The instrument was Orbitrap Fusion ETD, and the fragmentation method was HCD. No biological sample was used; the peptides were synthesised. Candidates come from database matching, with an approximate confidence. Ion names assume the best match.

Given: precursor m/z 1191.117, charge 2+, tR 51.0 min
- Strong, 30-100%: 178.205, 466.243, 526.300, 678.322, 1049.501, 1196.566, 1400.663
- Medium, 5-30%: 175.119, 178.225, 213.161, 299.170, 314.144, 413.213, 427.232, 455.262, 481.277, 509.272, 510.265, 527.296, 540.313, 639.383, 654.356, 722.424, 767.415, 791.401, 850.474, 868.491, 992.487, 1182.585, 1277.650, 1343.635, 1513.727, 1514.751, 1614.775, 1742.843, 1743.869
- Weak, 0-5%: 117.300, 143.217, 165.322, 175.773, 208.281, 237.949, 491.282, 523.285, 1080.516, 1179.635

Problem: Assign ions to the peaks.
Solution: 175.119 (y1 +R); 466.243 (y3 +YQ); 678.322 (y5 +PD); 791.401 (y6 +L); 992.487 (y8 +SN); 1049.501 (y9 +G); 1196.566 (y10 +F); 1343.635 (y11 +F); 1400.663 (y12 +G); 1513.727 (y13 +I); 1614.775 (y14 +T); 1742.843 (y15 +Q); 413.213 (b4); 526.300 (b5 +I); 639.383 (b6 +I); 868.491 (b8 +QT); 509.272 (b5-NH3); 850.474 (b8-H2O); 1182.585 (prec-NH3++); 299.170 (int(NAI)); 314.144 (int(QNA)); 427.232 (int(QNAI)); 527.296 (b5 13C); 1514.751 (y13 13C); 1743.869 (y15 13C)

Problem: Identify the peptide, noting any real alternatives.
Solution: VQNAIIQTIGFFGSNLPDYQR (high, 98%)

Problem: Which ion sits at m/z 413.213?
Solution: That peak, m/z 413.213, is b4: the first 4 residues (VQNA), charge 1+.

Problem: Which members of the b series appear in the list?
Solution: b4, b5, b6 and b8.

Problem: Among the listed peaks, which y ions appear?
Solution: y1, y3, y5, y6, y8, y9, y10, y11, y12, y13, y14 and y15.